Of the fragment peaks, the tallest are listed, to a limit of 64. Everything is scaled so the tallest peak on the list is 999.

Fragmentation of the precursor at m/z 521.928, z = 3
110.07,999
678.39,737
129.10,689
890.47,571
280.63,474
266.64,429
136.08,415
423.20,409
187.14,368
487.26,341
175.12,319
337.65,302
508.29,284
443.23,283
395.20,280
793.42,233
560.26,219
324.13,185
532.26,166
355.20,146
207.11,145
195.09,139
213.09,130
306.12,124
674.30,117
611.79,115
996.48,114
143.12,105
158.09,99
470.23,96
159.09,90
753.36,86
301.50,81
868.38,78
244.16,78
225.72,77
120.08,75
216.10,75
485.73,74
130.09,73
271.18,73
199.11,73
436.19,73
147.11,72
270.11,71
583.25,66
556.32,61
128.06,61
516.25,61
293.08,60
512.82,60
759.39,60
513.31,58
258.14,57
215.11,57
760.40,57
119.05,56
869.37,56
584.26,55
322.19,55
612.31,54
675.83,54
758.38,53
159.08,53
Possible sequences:
1. HGEVHNPDGILYGR [confident, 99%]
Chemical formula: C68H102N22O21 | Calculated mass: 1562.7590 Da | Explained intensity: 57% | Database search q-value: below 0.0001 | Measured neutral mass: 1562.762 Da
Peak labels:
110.07,999 = imm H
678.39,737 = y6
129.10,689 = ?
890.47,571 = y8
280.63,474 = b5(2+)
266.64,429 = ?
136.08,415 = imm Y
423.20,409 = b4
187.14,368 = ?
487.26,341 = ?
175.12,319 = y1
337.65,302 = b6(2+)
508.29,284 = y4
443.23,283 = ?
395.20,280 = y3
793.42,233 = y7
560.26,219 = b5
324.13,185 = b3
532.26,166 = a5
355.20,146 = ?
207.11,145 = ?
195.09,139 = b2
213.09,130 = PD internal
306.12,124 = b3-H2O
674.30,117 = b6
611.79,115 = ?
996.48,114 = ?
143.12,105 = ?
158.09,99 = y1-NH3
470.23,96 = ?
159.09,90 = ?
753.36,86 = ?
301.50,81 = ?
868.38,78 = ?
244.16,78 = ?
225.72,77 = ?
120.08,75 = ?
216.10,75 = ?
485.73,74 = ?
130.09,73 = ?
271.18,73 = ?
199.11,73 = ?
436.19,73 = ?
147.11,72 = ?
270.11,71 = PDG internal
583.25,66 = ?
556.32,61 = ?
128.06,61 = ?
516.25,61 = precursor-NH3(3+)
293.08,60 = ?
512.82,60 = ?
759.39,60 = ?
513.31,58 = ?
258.14,57 = ?
215.11,57 = y2-NH3
760.40,57 = ?
119.05,56 = ?
869.37,56 = ?
584.26,55 = ?
322.19,55 = ?
612.31,54 = y11-NH3(2+)
675.83,54 = ?
758.38,53 = ?
159.08,53 = ?

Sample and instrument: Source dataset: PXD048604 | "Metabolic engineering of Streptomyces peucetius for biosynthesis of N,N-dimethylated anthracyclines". Sample: Streptomyces peucetius subsp. caesius. Cleavage enzyme: trypsin. MS/MS on Q Exactive HF, fragmentation by HCD.